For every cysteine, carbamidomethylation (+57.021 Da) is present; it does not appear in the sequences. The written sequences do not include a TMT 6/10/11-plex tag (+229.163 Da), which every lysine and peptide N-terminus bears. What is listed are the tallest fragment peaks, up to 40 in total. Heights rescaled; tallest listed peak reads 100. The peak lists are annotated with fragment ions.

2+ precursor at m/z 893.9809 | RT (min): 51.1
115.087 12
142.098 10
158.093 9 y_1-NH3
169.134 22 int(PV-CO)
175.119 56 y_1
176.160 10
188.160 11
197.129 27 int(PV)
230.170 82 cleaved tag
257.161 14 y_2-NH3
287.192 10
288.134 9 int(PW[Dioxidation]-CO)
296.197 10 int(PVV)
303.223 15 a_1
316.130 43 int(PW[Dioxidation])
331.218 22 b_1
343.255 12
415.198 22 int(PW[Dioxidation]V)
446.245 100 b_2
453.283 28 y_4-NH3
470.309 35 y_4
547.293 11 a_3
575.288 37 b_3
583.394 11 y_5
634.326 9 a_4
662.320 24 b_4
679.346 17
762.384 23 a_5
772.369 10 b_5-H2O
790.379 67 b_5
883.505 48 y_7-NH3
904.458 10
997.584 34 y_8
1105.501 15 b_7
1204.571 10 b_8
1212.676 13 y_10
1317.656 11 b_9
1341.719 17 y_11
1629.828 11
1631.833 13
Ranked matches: {"TDESQPW[Dioxidation]VLPVVR": 0.90}
PTMs: dioxidation on W7; Mass error: +0.5 ppm; Backbone bonds with an ion: 9 of 12; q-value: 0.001; Taxon: Mus musculus

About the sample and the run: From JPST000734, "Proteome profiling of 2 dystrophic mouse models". The sample under study is from Mus musculus. Sample conditions: strain: C57BL/6 background; material: tibialis anterior muscle; health: mixed: healthy and Duchenne muscular dystrophy models; multiplexed genotypes: wild type, mdx, mdx52 (3 mice each); fraction: IEF fraction 33. The peptides result from digestion with trypsin. Mass spectrometer: Q Exactive. Fragmentation method: HCD.